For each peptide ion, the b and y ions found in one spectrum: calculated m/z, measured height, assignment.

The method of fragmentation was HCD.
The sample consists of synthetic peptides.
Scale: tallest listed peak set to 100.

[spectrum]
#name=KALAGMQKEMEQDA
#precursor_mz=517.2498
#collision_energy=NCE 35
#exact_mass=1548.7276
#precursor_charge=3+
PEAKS
(200.139, 18) [b2],(205.082, 100) [y2],(313.223, 28) [b3],
(333.140, 5) [y3],(384.261, 37) [b4],(414.742, 3) [b8 2+],
(441.282, 72) [b5],(479.263, 33) [b9 2+],(544.783, 37) [b10 2+],
(572.323, 40) [b6],(609.305, 33) [b11 2+],(673.334, 13) [b12 2+],
(700.381, 40) [b7],(730.847, 20) [b13 2+],(828.476, 8) [b8],
(957.519, 5) [b9]

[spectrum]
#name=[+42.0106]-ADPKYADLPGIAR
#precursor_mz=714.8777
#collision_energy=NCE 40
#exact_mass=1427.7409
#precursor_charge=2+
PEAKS
(175.119, 20) [y1],(229.082, 2) [b2],(246.156, 5) [y2],
(326.135, 4) [b3],(416.262, 5) [y4],(454.230, 1) [b4],
(513.314, 40) [y5],(552.314, 7) [y10 2+],(600.840, 4) [y11 2+],
(617.293, 4) [b5],(626.398, 100) [y6],(741.425, 20) [y7],
(812.462, 45) [y8],(975.526, 76) [y9],(1103.621, 9) [y10],
(1200.674, 4) [y11]

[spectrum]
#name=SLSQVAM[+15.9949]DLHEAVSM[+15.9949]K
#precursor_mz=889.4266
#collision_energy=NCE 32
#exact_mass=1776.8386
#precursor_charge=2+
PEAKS
(147.113, 26) [y1],(201.123, 100) [b2],(288.155, 22) [b3],
(294.148, 31) [y2],(381.180, 83) [y3],(416.214, 38) [b4],
(480.249, 47) [y4],(515.282, 39) [b5],(551.286, 43) [y5],
(632.289, 15) [y11 2+],(680.328, 15) [y6],(681.823, 28) [y12 2+],
(789.369, 65) [y14 2+],(817.387, 51) [y7],(930.471, 42) [y8],
(1045.498, 47) [y9],(1192.534, 22) [y10],(1263.571, 81) [y11],
(1298.604, 71) [b12],(1362.639, 35) [y12],(1397.673, 38) [b13]